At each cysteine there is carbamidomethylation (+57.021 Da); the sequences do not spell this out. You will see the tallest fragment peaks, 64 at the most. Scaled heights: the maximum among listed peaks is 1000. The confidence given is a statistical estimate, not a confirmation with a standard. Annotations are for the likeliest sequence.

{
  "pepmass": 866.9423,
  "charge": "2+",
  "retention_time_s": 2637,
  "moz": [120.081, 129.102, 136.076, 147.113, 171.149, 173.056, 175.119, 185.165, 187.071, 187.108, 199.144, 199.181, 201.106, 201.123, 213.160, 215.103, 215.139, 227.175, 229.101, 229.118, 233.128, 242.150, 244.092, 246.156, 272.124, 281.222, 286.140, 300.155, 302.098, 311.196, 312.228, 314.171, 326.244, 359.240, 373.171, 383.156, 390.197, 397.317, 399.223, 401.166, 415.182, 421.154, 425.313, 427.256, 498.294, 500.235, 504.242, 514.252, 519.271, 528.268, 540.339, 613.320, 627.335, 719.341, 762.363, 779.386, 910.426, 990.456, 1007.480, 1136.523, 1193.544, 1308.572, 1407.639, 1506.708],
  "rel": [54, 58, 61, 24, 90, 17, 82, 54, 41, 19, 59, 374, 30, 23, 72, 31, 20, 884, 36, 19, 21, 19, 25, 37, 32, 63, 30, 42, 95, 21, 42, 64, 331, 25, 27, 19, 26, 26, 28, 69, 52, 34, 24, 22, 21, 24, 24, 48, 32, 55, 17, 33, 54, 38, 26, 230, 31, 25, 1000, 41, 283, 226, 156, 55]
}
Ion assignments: 136.076 -> imm(Y) | 171.149 -> int. VV-CO | 173.056 -> int. DG | 175.119 -> y1 | 185.165 -> int. LV-CO | 187.071 -> int. GE | 187.108 -> int. VD-CO | 199.144 -> int. VV | 199.181 -> a2 | 201.106 -> int. PM-CO | 213.160 -> int. LV | 215.103 -> int. VD | 227.175 -> b2 | 229.101 -> int. PM | 246.156 -> y2 | 272.124 -> int. VDG | 302.098 -> int. DGE | 312.228 -> int. LVV | 314.171 -> int. VVD | 326.244 -> b3 | 359.240 -> y3 | 397.317 -> a4 | 401.166 -> int. VDGE | 421.154 -> int. PYC | 425.313 -> b4 | 427.256 -> int. LVVD | 504.242 -> y8²⁺ | 519.271 -> y4 | 540.339 -> b5 | 762.363 -> y6-NH3 | 779.386 -> y6 | 910.426 -> y7 | 990.456 -> y8-NH3 | 1007.480 -> y8 | 1136.523 -> y9 | 1193.544 -> y10 | 1308.572 -> y11 | 1407.639 -> y12 | 1506.708 -> y13
Ranking:
- ILVVDGEPMPYCLAR [firm, 99%]
Elemental formula: C77H125N19O22S2; Source protein: Glutathione synthetase (gshB, B6EMV4); Residues whose order the peaks leave open: P10-Y11

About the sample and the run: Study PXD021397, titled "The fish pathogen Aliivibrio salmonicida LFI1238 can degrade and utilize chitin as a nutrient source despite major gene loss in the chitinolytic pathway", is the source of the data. Derived from Aliivibrio salmonicida LFI1238. Experimental condition: strain: LFI1238; medium: minimal medium with 1% beta-chitin as sole carbon source; time: mid-exponential phase. The peptides come from proteins digested with trypsin. MS2 spectra: HCD, acquired on Q Exactive.